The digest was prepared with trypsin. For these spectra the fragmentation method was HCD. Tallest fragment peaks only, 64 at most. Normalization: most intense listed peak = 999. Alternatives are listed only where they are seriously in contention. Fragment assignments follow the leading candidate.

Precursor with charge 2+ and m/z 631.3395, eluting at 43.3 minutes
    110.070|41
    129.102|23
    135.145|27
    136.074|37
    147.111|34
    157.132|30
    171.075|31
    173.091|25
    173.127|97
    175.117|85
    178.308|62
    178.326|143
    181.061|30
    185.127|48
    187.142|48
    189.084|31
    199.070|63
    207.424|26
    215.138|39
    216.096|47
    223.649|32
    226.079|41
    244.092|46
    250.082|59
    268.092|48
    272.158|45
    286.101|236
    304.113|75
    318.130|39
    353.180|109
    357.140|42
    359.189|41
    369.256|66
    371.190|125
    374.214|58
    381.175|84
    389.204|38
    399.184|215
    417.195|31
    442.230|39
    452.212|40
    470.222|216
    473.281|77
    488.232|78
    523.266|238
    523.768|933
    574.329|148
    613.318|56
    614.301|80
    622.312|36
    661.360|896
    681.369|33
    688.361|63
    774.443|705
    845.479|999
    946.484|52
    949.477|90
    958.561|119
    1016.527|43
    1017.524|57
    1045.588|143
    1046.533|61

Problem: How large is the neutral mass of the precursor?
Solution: Neutral mass: 1260.664 Da; formula: (m/z − 1.00728) × 2.

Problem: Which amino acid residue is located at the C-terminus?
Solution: R, arginine.

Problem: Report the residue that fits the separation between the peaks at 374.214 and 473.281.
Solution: Gap 99.067: valine (V), residue mass 99.068.

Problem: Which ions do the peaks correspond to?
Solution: y1 +R at 175.117, y3 +AQ at 374.214, y4 +V at 473.281, y5 +T at 574.329, y6 +S at 661.360, y7 +I at 774.443, y8 +A at 845.479, y9 +I at 958.561, y10 +S at 1045.588, b3 +ESS at 304.113, b4 +I at 417.195, b5 +A at 488.232, b2-H2O at 199.070, b3-H2O at 286.101, b4-H2O at 399.184, b5-H2O at 470.222, a2 at 189.084, a4 at 389.204, int. IA-CO at 157.132, int. IA at 185.127, int. SIA at 272.158, int. SSIA at 359.189

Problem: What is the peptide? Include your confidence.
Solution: ESSIAISTVAQR
P(correct): 0.99
Not ruled out: none found

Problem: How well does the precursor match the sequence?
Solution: Expected m/z 631.3410; deviation -2.3 ppm.

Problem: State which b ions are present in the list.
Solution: b3, b4 and b5.

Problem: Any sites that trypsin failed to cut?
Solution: No missed sites.